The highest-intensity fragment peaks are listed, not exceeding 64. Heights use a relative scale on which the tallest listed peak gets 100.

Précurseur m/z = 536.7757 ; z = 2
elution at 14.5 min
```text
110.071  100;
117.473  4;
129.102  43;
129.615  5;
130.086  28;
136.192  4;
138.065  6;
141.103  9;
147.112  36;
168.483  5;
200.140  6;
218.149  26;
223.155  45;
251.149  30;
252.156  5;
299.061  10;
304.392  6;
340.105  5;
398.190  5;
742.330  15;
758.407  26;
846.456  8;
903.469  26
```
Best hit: HLM(+15.99)DTQLAK - 99%
Molecular formula: C45H77N13O15S
Share of listed intensity explained: 75%
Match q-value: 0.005
Identified fragments: imm. H at 110.071, y(1)-H2O at 129.102, y(1)-NH3 at 130.086, y(1) at 147.112, y(2)-H2O at 200.140, y(2) at 218.149, a(2) at 223.155, b(2) at 251.149, y(7)-CH4SO at 758.407

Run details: The specimen is from Prorocentrum donghaiense. Conditions of this sample: material: cells (field phytoplankton); setting: coastal sea, dinoflagellate bloom area; extract: tryptic peptides, high-pH reversed-phase fraction. The protease here was trypsin. Recorded with HCD fragmentation (instrument: Q Exactive HF).